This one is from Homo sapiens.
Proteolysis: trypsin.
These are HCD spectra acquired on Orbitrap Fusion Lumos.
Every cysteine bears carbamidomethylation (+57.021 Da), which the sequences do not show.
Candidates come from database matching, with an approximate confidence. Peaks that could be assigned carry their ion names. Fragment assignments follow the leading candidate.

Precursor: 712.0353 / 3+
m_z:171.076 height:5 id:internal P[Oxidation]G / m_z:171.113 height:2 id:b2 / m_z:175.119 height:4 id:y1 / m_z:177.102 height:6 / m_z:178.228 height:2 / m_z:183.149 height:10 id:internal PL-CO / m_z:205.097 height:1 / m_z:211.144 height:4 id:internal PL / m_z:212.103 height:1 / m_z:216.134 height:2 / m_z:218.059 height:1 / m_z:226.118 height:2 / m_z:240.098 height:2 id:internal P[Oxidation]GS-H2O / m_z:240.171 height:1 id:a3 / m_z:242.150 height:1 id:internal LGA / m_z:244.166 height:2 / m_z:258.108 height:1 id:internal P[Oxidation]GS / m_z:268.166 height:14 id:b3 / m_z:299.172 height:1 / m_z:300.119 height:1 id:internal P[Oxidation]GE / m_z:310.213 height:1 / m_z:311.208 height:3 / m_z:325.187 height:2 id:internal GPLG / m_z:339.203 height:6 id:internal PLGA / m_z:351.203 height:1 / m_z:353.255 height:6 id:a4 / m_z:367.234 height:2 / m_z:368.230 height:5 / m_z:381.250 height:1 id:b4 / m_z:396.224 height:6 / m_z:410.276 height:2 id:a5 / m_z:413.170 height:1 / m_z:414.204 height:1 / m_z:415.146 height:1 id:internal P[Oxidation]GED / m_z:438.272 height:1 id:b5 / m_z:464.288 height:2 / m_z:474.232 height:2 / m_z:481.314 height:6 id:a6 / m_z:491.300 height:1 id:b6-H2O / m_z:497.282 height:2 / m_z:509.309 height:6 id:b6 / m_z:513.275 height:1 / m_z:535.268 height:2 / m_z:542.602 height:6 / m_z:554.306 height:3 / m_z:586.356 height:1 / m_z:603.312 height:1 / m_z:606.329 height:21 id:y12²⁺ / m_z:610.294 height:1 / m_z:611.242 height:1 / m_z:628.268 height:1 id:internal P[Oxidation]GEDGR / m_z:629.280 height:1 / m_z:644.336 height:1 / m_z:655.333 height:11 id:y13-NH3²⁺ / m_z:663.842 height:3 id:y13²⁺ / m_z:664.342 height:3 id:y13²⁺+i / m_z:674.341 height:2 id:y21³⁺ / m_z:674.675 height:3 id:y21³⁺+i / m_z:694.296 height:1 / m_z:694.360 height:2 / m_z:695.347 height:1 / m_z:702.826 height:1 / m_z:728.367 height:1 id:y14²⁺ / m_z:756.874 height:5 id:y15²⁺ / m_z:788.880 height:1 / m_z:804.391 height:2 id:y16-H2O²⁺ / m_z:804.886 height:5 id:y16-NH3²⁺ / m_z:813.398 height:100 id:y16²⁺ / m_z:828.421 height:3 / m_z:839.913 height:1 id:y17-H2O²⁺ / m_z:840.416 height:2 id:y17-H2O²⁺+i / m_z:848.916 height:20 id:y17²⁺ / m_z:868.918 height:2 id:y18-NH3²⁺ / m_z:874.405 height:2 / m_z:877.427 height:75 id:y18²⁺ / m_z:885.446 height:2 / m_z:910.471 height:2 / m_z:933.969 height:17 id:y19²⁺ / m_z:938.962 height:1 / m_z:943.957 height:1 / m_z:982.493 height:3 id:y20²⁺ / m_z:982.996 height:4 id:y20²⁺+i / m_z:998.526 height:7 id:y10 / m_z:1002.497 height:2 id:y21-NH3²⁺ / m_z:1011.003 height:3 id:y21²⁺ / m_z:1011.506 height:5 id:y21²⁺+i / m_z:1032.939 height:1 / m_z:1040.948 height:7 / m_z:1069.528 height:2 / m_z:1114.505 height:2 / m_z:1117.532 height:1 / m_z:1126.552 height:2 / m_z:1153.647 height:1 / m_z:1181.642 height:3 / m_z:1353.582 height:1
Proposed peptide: LGPLGAP[Oxidation]GEDGRP[Oxidation]GP[Oxidation]P[Oxidation]GSIGIR (favoured, 75%) / anything else (outside chance, 25%)
Measured neutral mass: 2133.084 Da